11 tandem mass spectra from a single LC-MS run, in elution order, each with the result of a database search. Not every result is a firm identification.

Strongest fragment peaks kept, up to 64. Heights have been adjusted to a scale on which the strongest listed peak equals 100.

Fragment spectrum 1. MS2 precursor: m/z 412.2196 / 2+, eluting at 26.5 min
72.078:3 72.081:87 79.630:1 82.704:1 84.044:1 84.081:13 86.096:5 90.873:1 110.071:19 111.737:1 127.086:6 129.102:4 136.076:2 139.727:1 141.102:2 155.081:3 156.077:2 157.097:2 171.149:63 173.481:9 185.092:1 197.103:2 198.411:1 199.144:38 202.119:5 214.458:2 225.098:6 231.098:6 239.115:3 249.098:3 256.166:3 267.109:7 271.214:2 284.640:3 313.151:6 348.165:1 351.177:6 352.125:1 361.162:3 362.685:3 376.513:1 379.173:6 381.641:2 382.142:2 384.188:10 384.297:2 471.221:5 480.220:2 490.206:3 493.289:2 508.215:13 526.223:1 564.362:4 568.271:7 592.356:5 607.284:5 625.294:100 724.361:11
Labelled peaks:
m/z 384.19: y(3)
m/z 471.22: y(4)
m/z 568.27: y(5)
m/z 284.64: y(5)^2
m/z 625.29: y(6)
m/z 313.15: y(6)^2
m/z 724.36: y(7)
m/z 362.69: y(7)^2
m/z 199.14: b(2)
m/z 256.17: b(3)
m/z 607.28: y(6)-H2O
m/z 171.15: a(2)
m/z 127.09: int(GP-CO)
m/z 129.10: int(VG-CO)
m/z 155.08: int(GP)
m/z 157.10: int(VG)
m/z 185.09: int(PS)
m/z 197.10: int(SH-CO)
m/z 225.10: int(SH)
m/z 239.12: int(HE-CO)
m/z 249.10: int(HE-H2O)
m/z 267.11: int(HE)
m/z 379.17: int(GPSH)
m/z 72.08: Imm-V
m/z 84.04: Imm-E-H2O
m/z 110.07: Imm-H
Candidate sequences:
1. VVGPSHEV (prob. 90%)
Precursor mass error: +1.3 ppm; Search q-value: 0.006; Protein match: Glutamine and serine-rich protein 1 (QSER1, Q2KHR3); Position in protein: 962-969; Measured neutral mass: 822.425 Da

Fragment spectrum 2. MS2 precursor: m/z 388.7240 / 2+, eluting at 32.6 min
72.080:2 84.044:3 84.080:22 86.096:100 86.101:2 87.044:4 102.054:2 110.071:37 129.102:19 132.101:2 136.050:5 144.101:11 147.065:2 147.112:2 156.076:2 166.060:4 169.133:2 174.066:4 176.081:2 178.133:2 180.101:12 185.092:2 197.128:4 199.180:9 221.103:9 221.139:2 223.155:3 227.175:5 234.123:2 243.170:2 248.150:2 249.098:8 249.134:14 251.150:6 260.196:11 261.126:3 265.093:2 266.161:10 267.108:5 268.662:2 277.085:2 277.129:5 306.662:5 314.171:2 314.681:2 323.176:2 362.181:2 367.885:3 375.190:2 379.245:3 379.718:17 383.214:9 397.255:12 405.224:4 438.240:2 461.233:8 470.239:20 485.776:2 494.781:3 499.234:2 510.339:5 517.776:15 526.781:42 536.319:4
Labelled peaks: -
Candidate sequences: unidentified
Measured neutral mass: 775.433 Da

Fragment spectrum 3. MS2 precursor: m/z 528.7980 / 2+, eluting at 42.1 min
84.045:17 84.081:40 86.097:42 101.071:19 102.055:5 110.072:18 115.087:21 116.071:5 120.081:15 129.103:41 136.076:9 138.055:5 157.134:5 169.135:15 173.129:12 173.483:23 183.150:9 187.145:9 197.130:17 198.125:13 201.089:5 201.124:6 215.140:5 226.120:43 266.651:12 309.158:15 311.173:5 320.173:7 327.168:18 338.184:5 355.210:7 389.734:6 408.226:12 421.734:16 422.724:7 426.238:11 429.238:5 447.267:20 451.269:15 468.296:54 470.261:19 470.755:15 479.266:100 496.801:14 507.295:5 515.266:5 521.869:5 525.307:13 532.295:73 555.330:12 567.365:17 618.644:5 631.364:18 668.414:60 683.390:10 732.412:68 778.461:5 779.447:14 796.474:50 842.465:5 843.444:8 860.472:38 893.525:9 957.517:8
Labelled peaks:
m/z 532.30: y(4)
m/z 266.65: y(4)^2
m/z 631.36: y(5)
m/z 732.41: y(6)
m/z 860.47: y(7)
m/z 957.52: y(8)
m/z 479.27: y(8)^2
m/z 197.13: b(2)
m/z 426.24: b(4)
m/z 525.31: b(5)
m/z 468.30: y(4)-CH4SO
m/z 515.27: y(4)-NH3
m/z 567.37: y(5)-CH4SO
m/z 668.41: y(6)-CH4SO
m/z 796.47: y(7)-CH4SO
m/z 842.47: y(7)-H2O
m/z 843.44: y(7)-NH3
m/z 421.73: y(7)-H2O^2
m/z 893.53: y(8)-CH4SO
m/z 447.27: y(8)-CH4SO^2
m/z 470.26: y(8)-H2O^2
m/z 470.76: y(8)-NH3^2
m/z 408.23: b(4)-H2O
m/z 507.30: b(5)-H2O
m/z 169.14: a(2)
m/z 496.80: precursor-CH4SO^2
m/z 173.13: int(TV-CO)
m/z 198.13: int(PQ-CO)
m/z 201.12: int(TV)
m/z 226.12: int(PQ)
m/z 309.16: int(PQT-H2O)
m/z 327.17: int(PQT)
m/z 84.05: Imm-Q-NH3
m/z 86.10: Imm-L/I
m/z 101.07: Imm-Q
Candidate sequences:
1. VPQTVPM[Oxidation]RL (prob. 95%)
Precursor mass error: +1.6 ppm; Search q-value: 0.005; Protein match: Transcriptional coactivator YAP1 (YAP1, P46937); Position in protein: 80-88; Measured neutral mass: 1055.581 Da

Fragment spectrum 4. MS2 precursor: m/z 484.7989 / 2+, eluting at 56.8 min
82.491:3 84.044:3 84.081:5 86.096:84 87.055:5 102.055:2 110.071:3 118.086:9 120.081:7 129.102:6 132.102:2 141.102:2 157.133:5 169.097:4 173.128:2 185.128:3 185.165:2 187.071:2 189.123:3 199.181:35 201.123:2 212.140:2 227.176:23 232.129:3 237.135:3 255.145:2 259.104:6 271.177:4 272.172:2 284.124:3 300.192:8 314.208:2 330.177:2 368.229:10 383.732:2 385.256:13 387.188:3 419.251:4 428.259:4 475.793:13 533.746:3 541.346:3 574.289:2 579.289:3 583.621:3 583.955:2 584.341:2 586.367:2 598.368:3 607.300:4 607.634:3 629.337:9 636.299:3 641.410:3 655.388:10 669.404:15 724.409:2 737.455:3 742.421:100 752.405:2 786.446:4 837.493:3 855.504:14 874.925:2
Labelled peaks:
m/z 132.10: y(1)
m/z 655.39: y(7)
m/z 742.42: y(8)
m/z 855.50: y(9)
m/z 227.18: b(2)
m/z 314.21: b(3)
m/z 541.35: b(5)
m/z 271.18: b(5)^2
m/z 598.37: b(6)
m/z 383.73: b(8)^2
m/z 837.49: b(9)
m/z 419.25: b(9)^2
m/z 185.13: y(2)-H2O
m/z 724.41: y(8)-H2O
m/z 199.18: a(2)
m/z 475.79: precursor-H2O^2
m/z 141.10: int(PA-CO)
m/z 169.10: int(PA)
m/z 173.13: int(LS-CO)
m/z 201.12: int(LS)
m/z 428.26: int(LSRA)
m/z 86.10: Imm-L/I
Candidate sequences:
1. LLSRAGPAAL (prob. 70%)
2. LLSRAGAPAL (prob. 30%)
Two adjacent residues could be the other way round.
Measured neutral mass: 967.583 Da

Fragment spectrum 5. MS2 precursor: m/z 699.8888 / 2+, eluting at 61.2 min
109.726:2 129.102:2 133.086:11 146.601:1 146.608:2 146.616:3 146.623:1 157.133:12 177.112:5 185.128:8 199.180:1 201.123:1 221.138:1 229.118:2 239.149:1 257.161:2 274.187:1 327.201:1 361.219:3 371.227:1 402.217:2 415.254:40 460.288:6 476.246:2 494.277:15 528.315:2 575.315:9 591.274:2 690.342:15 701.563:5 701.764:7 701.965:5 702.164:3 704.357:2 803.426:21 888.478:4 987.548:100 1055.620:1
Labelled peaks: -
Candidate sequences: unassigned
Measured neutral mass: 1397.763 Da

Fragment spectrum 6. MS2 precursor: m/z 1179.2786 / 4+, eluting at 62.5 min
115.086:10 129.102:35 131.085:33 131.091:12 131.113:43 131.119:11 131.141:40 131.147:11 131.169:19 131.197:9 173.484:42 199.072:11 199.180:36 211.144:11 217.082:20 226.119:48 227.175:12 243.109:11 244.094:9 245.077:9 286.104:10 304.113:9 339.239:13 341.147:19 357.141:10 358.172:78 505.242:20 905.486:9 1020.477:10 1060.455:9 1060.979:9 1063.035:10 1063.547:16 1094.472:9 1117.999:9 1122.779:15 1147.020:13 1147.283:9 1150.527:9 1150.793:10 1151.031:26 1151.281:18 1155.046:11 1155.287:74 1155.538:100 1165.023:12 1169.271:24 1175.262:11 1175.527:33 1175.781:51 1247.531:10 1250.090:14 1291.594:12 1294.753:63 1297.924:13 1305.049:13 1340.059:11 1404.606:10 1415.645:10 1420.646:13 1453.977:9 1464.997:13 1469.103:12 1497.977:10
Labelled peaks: -
Candidate sequences: none found
Measured neutral mass: 4713.085 Da

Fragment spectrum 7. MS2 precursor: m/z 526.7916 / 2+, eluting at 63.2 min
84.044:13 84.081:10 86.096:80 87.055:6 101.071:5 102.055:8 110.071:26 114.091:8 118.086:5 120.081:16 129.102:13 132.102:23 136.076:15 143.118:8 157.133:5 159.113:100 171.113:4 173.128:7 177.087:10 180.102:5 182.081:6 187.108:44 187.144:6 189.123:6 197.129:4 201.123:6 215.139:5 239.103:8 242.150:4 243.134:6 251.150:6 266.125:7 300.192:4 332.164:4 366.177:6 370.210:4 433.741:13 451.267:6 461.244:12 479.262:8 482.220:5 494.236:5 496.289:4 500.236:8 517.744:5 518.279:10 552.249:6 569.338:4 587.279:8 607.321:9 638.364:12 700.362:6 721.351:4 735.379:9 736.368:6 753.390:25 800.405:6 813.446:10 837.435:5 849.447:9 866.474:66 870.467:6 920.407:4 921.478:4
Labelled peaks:
m/z 132.10: y(1)
m/z 638.36: y(5)
m/z 753.39: y(6)
m/z 866.47: y(7)
m/z 433.74: y(7)^2
m/z 187.11: b(2)
m/z 300.19: b(3)
m/z 921.48: b(8)
m/z 461.24: b(8)^2
m/z 114.09: y(1)-H2O
m/z 242.15: y(2)-H2O
m/z 243.13: y(2)-NH3
m/z 370.21: y(3)-H2O
m/z 735.38: y(6)-H2O
m/z 736.37: y(6)-NH3
m/z 849.45: y(7)-NH3
m/z 159.11: a(2)
m/z 518.28: precursor-NH3^2
m/z 251.15: int(LH)
m/z 266.13: int(HQ)
m/z 366.18: int(DLH)
m/z 479.26: int(LDLH)
m/z 494.24: int(DLHQ)
m/z 84.04: Imm-Q-NH3
m/z 86.10: Imm-L/I
m/z 101.07: Imm-Q
m/z 110.07: Imm-H
Candidate sequences:
1. SVLDLHQQL (prob. 85%)
Precursor mass error: +2.3 ppm; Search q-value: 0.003; Protein match: Zinc finger protein 225 (ZNF225, Q9UK10); Position in protein: 161-169; Measured neutral mass: 1051.569 Da

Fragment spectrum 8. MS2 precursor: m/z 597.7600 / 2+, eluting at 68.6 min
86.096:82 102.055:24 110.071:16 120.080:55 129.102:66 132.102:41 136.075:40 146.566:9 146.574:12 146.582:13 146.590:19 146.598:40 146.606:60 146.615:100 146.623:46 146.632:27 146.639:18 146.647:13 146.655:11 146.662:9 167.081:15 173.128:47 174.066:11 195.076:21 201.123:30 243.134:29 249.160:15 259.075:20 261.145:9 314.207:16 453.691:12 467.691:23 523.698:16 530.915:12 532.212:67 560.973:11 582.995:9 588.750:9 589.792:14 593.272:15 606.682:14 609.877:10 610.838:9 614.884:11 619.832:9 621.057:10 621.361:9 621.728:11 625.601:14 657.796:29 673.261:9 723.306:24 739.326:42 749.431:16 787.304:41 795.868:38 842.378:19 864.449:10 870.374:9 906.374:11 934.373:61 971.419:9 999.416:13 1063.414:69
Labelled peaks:
m/z 132.10: y(1)
m/z 261.15: y(2)
m/z 259.08: b(2)
m/z 673.26: b(5)
m/z 787.30: b(6)
m/z 934.37: b(7)
m/z 467.69: b(7)^2
m/z 1063.41: b(8)
m/z 532.21: b(8)^2
m/z 243.13: y(2)-H2O
m/z 195.08: b(2)-CH4SO
m/z 723.31: b(6)-CH4SO
m/z 870.37: b(7)-CH4SO
m/z 999.42: b(8)-CH4SO
m/z 523.70: b(8)-NH3^2
m/z 906.37: a(7)
m/z 588.75: precursor-H2O^2
m/z 86.10: Imm-L/I
m/z 102.06: Imm-E
m/z 120.08: Imm-F
Candidate sequences:
1. [Gln->pyro-Glu]-QM[Oxidation]EERNFEL (prob. 75%)
Measured neutral mass: 1193.505 Da

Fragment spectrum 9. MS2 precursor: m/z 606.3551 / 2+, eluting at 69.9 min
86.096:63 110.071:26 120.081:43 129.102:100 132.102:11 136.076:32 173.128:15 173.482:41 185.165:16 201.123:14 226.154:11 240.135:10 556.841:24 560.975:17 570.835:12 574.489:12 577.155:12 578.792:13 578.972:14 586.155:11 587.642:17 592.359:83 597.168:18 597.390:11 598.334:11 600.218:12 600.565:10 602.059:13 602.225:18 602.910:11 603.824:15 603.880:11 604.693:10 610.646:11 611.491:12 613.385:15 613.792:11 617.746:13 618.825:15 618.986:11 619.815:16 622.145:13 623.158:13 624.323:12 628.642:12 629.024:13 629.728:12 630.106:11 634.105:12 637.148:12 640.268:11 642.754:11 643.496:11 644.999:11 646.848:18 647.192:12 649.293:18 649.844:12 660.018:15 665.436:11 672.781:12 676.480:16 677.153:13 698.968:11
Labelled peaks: -
Candidate sequences: no reliable match
Measured neutral mass: 1210.696 Da

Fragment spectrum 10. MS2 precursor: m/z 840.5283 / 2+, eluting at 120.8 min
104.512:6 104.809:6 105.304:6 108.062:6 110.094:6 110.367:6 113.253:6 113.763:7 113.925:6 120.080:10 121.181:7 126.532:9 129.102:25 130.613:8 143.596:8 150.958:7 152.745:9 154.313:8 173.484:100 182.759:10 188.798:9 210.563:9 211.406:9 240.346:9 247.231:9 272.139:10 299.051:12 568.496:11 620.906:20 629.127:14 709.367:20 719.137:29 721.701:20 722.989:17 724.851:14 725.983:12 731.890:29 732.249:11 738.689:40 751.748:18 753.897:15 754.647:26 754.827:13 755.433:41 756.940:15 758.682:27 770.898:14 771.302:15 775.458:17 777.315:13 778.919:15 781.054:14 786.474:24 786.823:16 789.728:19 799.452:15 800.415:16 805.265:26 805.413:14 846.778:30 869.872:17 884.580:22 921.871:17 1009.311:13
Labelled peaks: -
Candidate sequences: none found
Measured neutral mass: 1679.042 Da

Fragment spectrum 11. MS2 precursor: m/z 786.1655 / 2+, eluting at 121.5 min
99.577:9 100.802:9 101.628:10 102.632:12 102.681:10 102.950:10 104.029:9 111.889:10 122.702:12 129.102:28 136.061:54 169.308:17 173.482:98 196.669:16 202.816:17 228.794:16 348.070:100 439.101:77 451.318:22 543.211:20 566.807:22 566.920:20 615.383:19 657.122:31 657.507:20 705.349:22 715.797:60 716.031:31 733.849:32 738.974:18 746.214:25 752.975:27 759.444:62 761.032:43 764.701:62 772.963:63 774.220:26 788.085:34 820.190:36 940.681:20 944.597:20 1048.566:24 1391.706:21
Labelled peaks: -
Candidate sequences: unknown
Measured neutral mass: 1570.316 Da

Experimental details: The sample analysed here came from Homo sapiens. Sample conditions: run type: fraction series; strain: SK-N-MC expressing HLA-A*02:01; material: cells; health: Ewing sarcoma; treatment: interferon gamma; dose: 100 IU/mL; time: 24 h; extract: HLA class I peptides (bb7.2 immunoprecipitation); fraction: 10. No protease was added before measurement. Note that the data were acquired on Orbitrap Fusion with HCD fragmentation.